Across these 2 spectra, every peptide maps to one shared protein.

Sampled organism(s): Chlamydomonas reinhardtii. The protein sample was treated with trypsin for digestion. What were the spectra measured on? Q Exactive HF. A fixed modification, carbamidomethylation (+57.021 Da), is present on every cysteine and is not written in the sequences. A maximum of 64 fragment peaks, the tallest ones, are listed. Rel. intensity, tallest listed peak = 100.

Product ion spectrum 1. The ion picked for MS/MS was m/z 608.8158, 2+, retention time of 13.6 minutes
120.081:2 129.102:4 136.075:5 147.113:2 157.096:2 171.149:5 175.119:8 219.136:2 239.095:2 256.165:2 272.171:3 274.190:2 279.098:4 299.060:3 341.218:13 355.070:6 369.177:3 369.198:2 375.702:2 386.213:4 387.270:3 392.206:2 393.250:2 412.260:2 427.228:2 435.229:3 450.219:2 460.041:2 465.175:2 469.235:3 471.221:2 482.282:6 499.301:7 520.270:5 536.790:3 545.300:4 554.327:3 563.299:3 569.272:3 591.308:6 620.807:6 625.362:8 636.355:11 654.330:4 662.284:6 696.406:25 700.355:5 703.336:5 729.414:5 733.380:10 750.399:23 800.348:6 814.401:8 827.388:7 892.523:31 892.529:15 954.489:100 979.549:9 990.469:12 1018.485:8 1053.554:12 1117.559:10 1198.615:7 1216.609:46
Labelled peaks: immonium F 120.081, a2 171.149, y1 175.119, b3 256.165, b7-NH3 2+ 375.702, y3-CH4SO 386.213, y3 450.219, y4-CH4SO 499.301, y4 563.299, y5-CH4SO 636.355, b6 654.330, y5 700.355, b7-NH3 750.399, y6 814.401, y8-CH4SO 954.489, y8 1018.485, y9-CH4SO 1053.554, y9 1117.559
Peptide matches:
- VVGFNHIQM(+15.99)R - 0.99

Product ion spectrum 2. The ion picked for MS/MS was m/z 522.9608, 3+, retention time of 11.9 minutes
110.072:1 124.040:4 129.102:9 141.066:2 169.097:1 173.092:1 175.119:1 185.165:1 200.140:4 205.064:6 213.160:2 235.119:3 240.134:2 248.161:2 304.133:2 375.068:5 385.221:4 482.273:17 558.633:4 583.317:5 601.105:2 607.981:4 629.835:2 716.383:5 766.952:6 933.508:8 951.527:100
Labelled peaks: immonium H 110.072, y1-H2O 129.102, b2-CH4SO 141.066, internal VI-CO 185.165, internal AK 200.140, b2 205.064, internal VI 213.160, internal PH 235.119, b3-CH4SO 240.134, y2 248.161, b3 304.133, y3 385.221, y4 482.273, y5 583.317, y9-H2O 933.508, y9 951.527
Peptide matches:
- GM(+15.99)VIAKPGTITPHTK - 0.99

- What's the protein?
  Elongation factor Tu, chloroplastic (tufA, P17746).

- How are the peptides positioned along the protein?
  GMVIAKPGTITPHTK (300-314), VVGFNHIQMR (352-361).

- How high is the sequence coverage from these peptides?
  Covered residues: 25/418 (6%).